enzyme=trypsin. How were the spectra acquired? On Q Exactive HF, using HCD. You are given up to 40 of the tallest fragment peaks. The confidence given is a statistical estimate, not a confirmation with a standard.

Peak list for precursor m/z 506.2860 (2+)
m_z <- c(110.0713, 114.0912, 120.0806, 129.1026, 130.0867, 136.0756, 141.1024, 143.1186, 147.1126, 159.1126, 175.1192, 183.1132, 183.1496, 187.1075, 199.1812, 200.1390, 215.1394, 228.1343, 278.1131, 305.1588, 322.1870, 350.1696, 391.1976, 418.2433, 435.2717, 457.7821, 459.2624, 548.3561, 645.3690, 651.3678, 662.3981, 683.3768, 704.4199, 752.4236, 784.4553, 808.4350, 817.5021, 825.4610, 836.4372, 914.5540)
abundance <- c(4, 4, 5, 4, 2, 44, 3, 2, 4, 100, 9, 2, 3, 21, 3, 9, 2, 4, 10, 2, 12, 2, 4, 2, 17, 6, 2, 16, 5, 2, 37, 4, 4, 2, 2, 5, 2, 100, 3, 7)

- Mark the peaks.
  immonium F 120.0806
immonium Y 136.0756
a2 159.1126
y1 175.1192
b2 187.1075
NL-28 internal 200.1390
NL internal 228.1343
YN internal 278.1131
y2-17 305.1588
y2 322.1870
b3 350.1696
YNL internal 391.1976
y3-17 418.2433
y3 435.2717
y4 548.3561
y5-17 645.3690
y5 662.3981
y6-17 808.4350
y6 825.4610

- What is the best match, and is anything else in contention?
  SVYNLLFR
Reliability: almost certain